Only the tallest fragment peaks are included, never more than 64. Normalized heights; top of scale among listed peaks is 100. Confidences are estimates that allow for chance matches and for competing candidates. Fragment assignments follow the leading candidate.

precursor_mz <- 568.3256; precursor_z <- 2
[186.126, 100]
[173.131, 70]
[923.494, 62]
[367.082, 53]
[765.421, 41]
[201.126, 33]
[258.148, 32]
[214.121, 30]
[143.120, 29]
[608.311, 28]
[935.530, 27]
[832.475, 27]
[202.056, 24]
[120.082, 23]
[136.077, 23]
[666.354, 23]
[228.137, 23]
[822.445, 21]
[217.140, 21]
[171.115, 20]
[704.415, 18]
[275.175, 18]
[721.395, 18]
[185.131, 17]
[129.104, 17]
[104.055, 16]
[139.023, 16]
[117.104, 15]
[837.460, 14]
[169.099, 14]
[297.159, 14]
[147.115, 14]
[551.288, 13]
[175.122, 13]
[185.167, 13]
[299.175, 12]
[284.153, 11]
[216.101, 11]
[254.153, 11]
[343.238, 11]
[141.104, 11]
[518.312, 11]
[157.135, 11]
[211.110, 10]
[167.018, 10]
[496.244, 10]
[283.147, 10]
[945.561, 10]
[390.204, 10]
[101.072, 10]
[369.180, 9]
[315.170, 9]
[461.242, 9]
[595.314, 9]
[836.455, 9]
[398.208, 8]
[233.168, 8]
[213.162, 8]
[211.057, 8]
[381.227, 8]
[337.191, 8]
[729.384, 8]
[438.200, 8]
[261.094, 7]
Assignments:
173.131 → a2
765.421 → y7
201.126 → b2
258.148 → b3
935.530 → y9
120.082 → imm. F
666.354 → y6
129.104 → y1-H2O
147.115 → y1
496.244 → y4
595.314 → y5
Potential peptides: {"SLGIVAVDFSK": "90%"}
Matched intensity: 25%
Bonds covered: 7 of 10
Precursor neutral mass: 1134.637 Da
Stretches of unproven order: S1-L2, D8-S10

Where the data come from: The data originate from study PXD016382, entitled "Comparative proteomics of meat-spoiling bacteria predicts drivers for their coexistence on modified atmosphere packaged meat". Experimental condition: material: bacterial cells; medium: meat simulation medium; time: exponential growth phase. The peptides result from digestion with trypsin. Instrument: Q Exactive HF-X (fragmentation by HCD).